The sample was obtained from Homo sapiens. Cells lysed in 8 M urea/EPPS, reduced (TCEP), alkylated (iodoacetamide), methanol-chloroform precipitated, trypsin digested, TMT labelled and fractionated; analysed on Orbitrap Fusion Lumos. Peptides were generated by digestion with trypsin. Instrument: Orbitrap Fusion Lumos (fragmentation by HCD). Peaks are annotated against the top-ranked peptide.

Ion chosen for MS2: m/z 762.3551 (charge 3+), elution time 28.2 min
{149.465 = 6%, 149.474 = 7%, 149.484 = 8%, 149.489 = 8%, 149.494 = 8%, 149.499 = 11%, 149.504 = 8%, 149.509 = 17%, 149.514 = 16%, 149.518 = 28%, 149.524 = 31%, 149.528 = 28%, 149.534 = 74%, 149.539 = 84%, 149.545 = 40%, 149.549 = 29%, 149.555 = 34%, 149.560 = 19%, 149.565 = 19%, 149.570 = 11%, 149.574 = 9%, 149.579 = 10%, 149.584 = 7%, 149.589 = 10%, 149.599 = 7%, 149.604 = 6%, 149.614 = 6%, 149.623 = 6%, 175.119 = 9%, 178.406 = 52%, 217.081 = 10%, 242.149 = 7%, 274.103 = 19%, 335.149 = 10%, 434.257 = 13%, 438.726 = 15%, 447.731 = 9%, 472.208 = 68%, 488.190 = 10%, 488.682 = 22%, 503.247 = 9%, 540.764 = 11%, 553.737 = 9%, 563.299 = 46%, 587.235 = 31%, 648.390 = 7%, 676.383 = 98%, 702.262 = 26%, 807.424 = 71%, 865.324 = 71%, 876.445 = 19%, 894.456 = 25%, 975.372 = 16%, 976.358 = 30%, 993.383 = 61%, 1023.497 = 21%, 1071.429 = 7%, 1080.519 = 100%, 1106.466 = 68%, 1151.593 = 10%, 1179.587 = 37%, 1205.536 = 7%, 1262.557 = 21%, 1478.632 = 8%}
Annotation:
- y1, 175.119
- int. SE, 217.081
- int. IQ, 242.149
- int. SEG, 274.103
- y2, 335.149
- b1, 434.257
- y3, 472.208
- y7-H2O²⁺, 488.190
- y7-NH3²⁺, 488.682
- y8²⁺, 553.737
- b2, 563.299
- y4, 587.235
- a3, 648.390
- b3, 676.383
- y5, 702.262
- b4, 807.424
- y6, 865.324
- b5-H2O, 876.445
- b5, 894.456
- y7-H2O, 975.372
- y7-NH3, 976.358
- y7, 993.383
- b6, 1023.497
- b7, 1080.519
- y8, 1106.466
- a8, 1151.593
- b8, 1179.587
- y9, 1205.536
- y10, 1262.557
- y12, 1478.632
Sequence: (tmtpro)-EELMSEGVIQYDDHC(cam)R
Certainty: confident
Modifications: a TMTpro tag on the N-terminus and carbamidomethylation on C15
Theoretical neutral mass: 2284.0425 Da
Cleavages seen: 15 of 15
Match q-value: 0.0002
Protein match: Nucleosome-remodeling factor subunit BPTF (BPTF, Q12830)
Residues the ladder does not order: none